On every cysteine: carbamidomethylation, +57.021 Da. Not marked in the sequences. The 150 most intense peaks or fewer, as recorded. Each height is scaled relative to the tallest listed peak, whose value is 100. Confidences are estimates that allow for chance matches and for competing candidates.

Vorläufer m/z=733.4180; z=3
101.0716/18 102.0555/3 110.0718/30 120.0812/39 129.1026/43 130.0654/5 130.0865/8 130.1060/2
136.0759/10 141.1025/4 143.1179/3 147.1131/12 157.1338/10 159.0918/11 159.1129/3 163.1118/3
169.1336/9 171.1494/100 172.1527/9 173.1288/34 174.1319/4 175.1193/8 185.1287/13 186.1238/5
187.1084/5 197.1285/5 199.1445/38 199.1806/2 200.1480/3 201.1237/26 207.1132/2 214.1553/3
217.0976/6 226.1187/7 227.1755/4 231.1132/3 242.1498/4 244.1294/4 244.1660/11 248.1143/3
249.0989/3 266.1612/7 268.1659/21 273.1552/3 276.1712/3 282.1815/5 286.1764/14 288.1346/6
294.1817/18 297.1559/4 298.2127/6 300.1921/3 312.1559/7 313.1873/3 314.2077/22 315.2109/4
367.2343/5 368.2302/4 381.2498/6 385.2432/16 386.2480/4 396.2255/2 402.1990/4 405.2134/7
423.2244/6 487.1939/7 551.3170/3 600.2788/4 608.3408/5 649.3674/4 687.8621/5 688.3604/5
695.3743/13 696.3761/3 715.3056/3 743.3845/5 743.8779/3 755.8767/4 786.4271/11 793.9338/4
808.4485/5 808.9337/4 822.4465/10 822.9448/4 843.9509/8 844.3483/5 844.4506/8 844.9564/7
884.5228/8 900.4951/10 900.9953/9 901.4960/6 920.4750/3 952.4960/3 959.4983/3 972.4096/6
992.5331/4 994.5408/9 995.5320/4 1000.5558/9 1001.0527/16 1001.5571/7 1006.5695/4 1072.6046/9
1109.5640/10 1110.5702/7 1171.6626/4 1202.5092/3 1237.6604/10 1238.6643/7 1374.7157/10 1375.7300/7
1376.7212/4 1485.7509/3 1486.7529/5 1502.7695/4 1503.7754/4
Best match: VVSILAIQHKDWLSGKEFK
Estimated confidence: 99%
Close rivals: -
PTMs: none
Cleavages seen: 15 of 18
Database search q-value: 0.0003
Observed mass: 2197.232 Da
Peak assignments: 147.11 y1 | 294.18 y2 | 423.22 y3 | 551.32 y4 | 608.34 y5 | 695.37 y6 | 994.54 y8 | 1109.56 y9 | 1237.66 y10 | 1374.72 y11 | 687.86 y11++ | 1502.77 y12 | 843.95 y14++ | 900.50 y15++ | 1000.56 y17++ | 199.14 b2 | 286.18 b3 | 129.10 y1-H2O | 130.09 y1-NH3 | 276.17 y2-H2O | 405.21 y3-H2O | 1485.75 y12-NH3 | 743.38 y12-NH3++ | 268.17 b3-H2O | 381.25 b4-H2O | 171.15 a2 | 157.13 internal LA-CO | 159.11 internal VS-CO | 173.13 internal SI-CO | 185.13 internal LA | 186.12 internal GK | 187.11 internal VS | 199.18 internal IL-CO | 201.12 internal SI | 214.16 internal IQ-CO | 227.18 internal IL | 242.15 internal IQ | 244.13 internal KD | 266.16 internal HK | 273.16 internal SGK | 282.18 internal VSI-H2O | 298.21 internal ILA | 300.19 internal VSI | 313.19 internal AIQ | 314.21 internal SIL | 385.24 internal SILA | 402.20 internal SGKE | 101.07 Q immonium | 102.06 E immonium | 110.07 H immonium | 120.08 F immonium | 159.09 W immonium | 130.11 y1-H2O 13C | 172.15 a2 13C | 174.13 internal SI-CO 13C | 200.15 b2 13C | 315.21 internal SIL 13C | 386.25 internal SILA 13C | 688.36 y11++ 13C | 696.38 y6 13C | 844.45 y14++ 13C | 844.96 y14++ 13C2 | 901.00 y15++ 13C | 901.50 y15++ 13C2 | 1001.05 y17++ 13C | 1001.56 y17++ 13C2 | 1110.57 y9 13C | 1238.66 y10 13C | 1375.73 y11 13C | 1486.75 y12-NH3 13C | 1503.78 y12 13C

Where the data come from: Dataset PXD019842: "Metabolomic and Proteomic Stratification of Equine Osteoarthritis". Material from Equus caballus was analysed. Conditions of this sample: material: synovial fluid; extract: native (no depletion). The peptides come from proteins digested with trypsin. The spectra were recorded on Q Exactive.